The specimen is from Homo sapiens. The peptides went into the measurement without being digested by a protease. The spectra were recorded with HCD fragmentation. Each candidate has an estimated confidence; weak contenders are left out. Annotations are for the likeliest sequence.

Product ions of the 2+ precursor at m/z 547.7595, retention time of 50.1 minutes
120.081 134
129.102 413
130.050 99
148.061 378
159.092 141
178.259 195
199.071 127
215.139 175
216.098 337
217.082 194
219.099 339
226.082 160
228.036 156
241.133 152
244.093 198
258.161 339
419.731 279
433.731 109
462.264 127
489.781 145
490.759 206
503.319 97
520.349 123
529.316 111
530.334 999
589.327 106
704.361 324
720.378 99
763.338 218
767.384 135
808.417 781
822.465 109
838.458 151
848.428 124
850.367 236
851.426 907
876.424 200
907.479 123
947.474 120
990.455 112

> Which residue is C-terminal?
It is glutamate (E).

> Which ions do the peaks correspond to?
148.06 y1 +E, 219.10 y2 +A, 589.33 y5 +RTI, 704.36 y6 +D, 851.43 y7 +F, 244.09 b2 +NE, 763.34 b6, 876.42 b7 +I, 947.47 b8 +A, 130.05 y1-H2O, 226.08 b2-H2O, 216.10 a2, 848.43 a7, 120.08 immonium F

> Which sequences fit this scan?
NEFDRTIAE - 99%

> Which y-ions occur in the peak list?
y1, y2, y5, y6 and y7.

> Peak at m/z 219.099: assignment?
You are looking at y2 at m/z 219.099, which corresponds to the last 2 residues (AE), charge 1+.

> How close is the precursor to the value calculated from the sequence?
Calculated m/z 547.7593 implies an error of +0.4 ppm.

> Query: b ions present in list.
b2, b6, b7 and b8.